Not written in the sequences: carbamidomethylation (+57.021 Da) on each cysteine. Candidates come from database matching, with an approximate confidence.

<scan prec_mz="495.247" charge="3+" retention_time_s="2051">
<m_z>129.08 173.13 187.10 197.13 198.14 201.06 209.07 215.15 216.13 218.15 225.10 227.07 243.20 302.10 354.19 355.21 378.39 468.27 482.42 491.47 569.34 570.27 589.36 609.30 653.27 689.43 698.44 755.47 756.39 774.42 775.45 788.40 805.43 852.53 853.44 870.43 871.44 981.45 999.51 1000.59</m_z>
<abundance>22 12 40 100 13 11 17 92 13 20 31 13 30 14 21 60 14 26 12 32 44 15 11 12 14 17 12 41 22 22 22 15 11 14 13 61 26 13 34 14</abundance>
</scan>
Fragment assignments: y2 +AK 218.15; y3 +H 355.21; y4 +I 468.27; y5 +T 569.34; y6 +E 698.44; y7 +G 755.47; y7²⁺ 378.39; y8 +D 870.43; y9 +E 999.51; b2 +EI 243.20; y1-H2O 129.08; y2-NH3 201.06; y9-H2O 981.45; b2-H2O 225.10; b3-H2O 354.19; a2 215.15; y5 M+1 570.27; y7 M+1 756.39; y8 M+1 871.44; y9 M+1 1000.59
Match: EIELEDGETIHAK
Confidence in the match: confident, 99%
Molecular formula: C63H102N16O25 | Monoisotopic mass: 1482.7202 Da | Matched intensity: 59% | Bonds covered: 9 of 12 | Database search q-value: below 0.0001 | Precursor neutral mass: 1482.719 Da | Order not shown by the fragments: E1-I2, E3-L4, A12-K13

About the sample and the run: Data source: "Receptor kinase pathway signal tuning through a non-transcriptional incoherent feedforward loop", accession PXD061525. Derived from Arabidopsis thaliana. Recorded for this sample: treatment: CLE45 peptide; material: roots; dose: 20 nM; time: 3 h treatment; extract: anti-GFP immunoprecipitate, gel lane 15-250 kDa. The digestion used trypsin. Measurements were performed with Orbitrap Fusion as the instrument. Fragment m/z values are accurate only to about 0.5.